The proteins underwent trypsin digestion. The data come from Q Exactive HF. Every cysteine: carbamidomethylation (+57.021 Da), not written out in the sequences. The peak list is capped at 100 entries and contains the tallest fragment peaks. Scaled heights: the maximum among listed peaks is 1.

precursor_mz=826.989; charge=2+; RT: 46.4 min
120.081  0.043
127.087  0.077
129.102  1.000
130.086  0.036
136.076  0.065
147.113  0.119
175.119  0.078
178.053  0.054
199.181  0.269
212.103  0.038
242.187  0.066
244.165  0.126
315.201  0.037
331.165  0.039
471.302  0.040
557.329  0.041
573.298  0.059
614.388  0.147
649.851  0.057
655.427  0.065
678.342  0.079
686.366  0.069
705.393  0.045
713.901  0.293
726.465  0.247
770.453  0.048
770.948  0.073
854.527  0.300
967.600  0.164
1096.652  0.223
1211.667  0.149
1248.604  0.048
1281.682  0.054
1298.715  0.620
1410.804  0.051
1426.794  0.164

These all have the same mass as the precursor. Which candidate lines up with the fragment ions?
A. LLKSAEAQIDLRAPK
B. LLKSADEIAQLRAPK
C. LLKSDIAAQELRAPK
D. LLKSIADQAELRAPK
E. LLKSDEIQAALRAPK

The answer is E. Compare the matched b and y ions: 10 for A, 10 for B, 12 for C, 10 for D and 17 for E.

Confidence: confident
Peaks accounted for:
129.102 → y1-H2O
1298.715 → y12
854.527 → y8
713.901 → y13^2+
199.181 → a2
726.465 → y7
1096.652 → y10
967.600 → y9
1426.794 → y13
1211.667 → y11
244.165 → y2
147.113 → y1
770.948 → y14^2+ isotope
686.366 → b6
242.187 → int. LK
655.427 → y6
649.851 → y12^2+
1281.682 → y12-NH3
770.453 → y14^2+
705.393 → y13-NH3^2+
557.329 → b5
471.302 → y4
315.201 → y3
130.086 → y1-NH3